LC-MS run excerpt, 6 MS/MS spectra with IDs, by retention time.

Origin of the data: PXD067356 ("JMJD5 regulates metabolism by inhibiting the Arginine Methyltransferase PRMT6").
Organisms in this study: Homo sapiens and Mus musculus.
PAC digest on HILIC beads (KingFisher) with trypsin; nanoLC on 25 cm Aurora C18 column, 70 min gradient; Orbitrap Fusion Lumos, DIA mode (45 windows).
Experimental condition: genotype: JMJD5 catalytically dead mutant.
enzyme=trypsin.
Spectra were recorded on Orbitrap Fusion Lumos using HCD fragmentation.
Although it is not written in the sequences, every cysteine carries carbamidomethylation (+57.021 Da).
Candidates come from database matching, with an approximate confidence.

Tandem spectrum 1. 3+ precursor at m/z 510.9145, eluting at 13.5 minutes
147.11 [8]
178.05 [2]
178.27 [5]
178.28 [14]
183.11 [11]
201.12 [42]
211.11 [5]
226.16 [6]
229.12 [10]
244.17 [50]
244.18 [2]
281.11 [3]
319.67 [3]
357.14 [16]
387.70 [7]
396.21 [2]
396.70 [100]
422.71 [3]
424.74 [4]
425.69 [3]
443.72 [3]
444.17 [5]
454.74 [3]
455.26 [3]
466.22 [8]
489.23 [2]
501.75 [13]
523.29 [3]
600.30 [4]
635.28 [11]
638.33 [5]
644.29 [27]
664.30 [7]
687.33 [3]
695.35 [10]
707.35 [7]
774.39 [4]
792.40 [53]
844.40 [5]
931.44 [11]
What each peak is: y1 = 147.11, y2 = 244.17, y6 = 600.30, y7 = 687.33, b6 = 707.35, b7 = 844.40, b7 2+ = 422.71, b8 = 931.44, b8 2+ = 466.22, b12 2+ = 644.29, y2-H2O = 226.16, b12-H2O 2+ = 635.28, int(PSGD) = 357.14
Sequences that fit:
#1 RSQSFTHSPSGDPK (prob. 0.90)
Precursor neutral mass: 1529.722 Da
Order taken from the database: R1-T6, P9-D12

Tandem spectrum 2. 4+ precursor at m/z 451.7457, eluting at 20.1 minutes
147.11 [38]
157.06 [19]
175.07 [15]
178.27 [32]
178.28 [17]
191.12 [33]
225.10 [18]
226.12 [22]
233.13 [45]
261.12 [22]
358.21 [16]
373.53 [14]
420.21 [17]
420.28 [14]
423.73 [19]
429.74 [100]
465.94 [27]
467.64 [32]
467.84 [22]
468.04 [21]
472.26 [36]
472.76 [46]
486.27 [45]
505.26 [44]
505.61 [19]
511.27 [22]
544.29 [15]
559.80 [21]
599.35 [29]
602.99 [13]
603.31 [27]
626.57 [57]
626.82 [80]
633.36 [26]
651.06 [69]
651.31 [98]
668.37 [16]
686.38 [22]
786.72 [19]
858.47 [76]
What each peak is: y1 = 147.11, y5 = 505.26, y6 = 633.36, y8 = 858.47, y8 2+ = 429.74, y9 2+ = 511.27, y10 2+ = 559.80, y10 3+ = 373.53, y11 2+ = 603.31, b3 = 358.21, b5 = 486.27, b6 = 599.35, b7 = 686.38, b7-H2O = 668.37
Sequences that fit:
#1 KTQAGLSPYPQKPSSSK (prob. 0.99)
Precursor neutral mass: 1802.954 Da
Order taken from the database: K1-Q3, A4-G5, P10-Q11, P13-S16

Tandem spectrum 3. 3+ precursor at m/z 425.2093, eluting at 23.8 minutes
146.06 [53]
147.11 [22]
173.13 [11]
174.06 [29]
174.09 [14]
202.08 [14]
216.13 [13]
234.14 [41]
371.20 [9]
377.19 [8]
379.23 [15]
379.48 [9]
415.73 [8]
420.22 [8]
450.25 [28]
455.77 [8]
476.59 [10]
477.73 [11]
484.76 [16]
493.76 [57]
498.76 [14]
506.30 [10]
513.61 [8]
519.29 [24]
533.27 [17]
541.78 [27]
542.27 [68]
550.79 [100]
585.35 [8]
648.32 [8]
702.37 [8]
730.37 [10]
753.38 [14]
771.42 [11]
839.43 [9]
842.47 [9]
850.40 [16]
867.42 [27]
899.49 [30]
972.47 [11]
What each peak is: y1 = 147.11, y2 = 234.14, y3 = 371.20, y6 = 771.42, y7 = 842.47, y8 = 899.49, y8 2+ = 450.25, y9 2+ = 493.76, y10 2+ = 550.79, b1 = 174.06, y2-H2O = 216.13, y9-H2O 2+ = 484.76, y10-H2O 2+ = 541.78, y10-NH3 2+ = 542.27, a1 = 146.06, int(NS-CO) = 174.09, int(NS) = 202.08
Sequences that fit:
#1 (+42.01)-MNSGAMRIHSK (prob. 0.99)
Precursor neutral mass: 1272.606 Da
Order taken from the database: M6-I8

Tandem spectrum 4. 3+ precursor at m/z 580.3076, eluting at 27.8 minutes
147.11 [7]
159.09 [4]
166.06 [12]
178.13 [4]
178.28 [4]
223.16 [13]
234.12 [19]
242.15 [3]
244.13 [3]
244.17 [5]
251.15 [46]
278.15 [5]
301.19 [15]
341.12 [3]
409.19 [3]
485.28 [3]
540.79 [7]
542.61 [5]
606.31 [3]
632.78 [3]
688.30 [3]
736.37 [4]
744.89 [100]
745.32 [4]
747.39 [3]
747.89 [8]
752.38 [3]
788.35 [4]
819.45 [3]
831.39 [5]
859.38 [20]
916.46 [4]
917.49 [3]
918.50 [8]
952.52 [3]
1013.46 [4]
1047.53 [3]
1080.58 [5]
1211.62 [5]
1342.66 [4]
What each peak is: y1 = 147.11, y2 = 278.15, y3 = 409.19, y12 2+ = 744.89, y13 3+ = 542.61, b2 = 251.15, y12-NH3 2+ = 736.37, a2 = 223.16
Sequences that fit:
#1 LHPITRLENQQMMK (prob. 0.90)
Precursor neutral mass: 1737.901 Da
Order taken from the database: P3-Q11

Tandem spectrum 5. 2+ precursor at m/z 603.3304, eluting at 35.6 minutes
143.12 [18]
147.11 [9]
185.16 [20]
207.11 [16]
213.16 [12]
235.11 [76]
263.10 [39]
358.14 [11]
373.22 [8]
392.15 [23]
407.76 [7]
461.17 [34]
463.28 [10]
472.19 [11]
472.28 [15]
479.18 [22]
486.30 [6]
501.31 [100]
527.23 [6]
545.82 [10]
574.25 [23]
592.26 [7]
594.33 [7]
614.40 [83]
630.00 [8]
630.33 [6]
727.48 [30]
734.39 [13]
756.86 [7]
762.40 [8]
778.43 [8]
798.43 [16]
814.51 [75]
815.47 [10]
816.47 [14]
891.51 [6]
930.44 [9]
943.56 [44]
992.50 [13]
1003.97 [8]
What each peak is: y1 = 147.11, y4 = 501.31, y5 = 614.40, y6 = 727.48, y7 = 814.51, y7 2+ = 407.76, y8 = 943.56, y8 2+ = 472.28, y9 2+ = 545.82, b2 = 263.10, b3 = 392.15, b4 = 479.18, b5 = 592.26, y8-H2O 2+ = 463.28, b4-H2O = 461.17, b5-H2O = 574.25, a2 = 235.11, parent-H2O 2+ = 594.33
Sequences that fit:
#1 DFESILPTRK (prob. 0.99)
Precursor neutral mass: 1204.646 Da
Order taken from the database: P7-R9

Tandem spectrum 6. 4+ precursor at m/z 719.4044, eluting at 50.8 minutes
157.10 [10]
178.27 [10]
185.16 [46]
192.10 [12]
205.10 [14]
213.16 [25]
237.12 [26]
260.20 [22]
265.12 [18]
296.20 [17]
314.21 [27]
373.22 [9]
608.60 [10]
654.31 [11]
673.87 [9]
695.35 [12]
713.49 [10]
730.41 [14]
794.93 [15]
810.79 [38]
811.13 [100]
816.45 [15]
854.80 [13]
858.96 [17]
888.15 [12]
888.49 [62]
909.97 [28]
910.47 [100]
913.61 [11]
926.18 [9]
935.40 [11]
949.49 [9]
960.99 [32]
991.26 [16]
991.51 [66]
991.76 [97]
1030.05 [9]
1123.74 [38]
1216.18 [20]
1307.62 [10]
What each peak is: y2 = 260.20, y7 = 713.49, y9 = 913.61, y11 = 1123.74, y21 3+ = 810.79, y23 3+ = 888.15, b2 = 213.16, b3 = 314.21, b3-H2O = 296.20, a2 = 185.16, int(PFK) = 373.22, y21 3+ M+1 = 811.13
Sequences that fit:
#1 VLTMPETCRYQPFKPLSIGGIIILK (prob. 0.90)
Precursor neutral mass: 2873.588 Da
Order taken from the database: V1-L2, P5-K14, P15-L16, S17-I18, G19-I23, L24-K25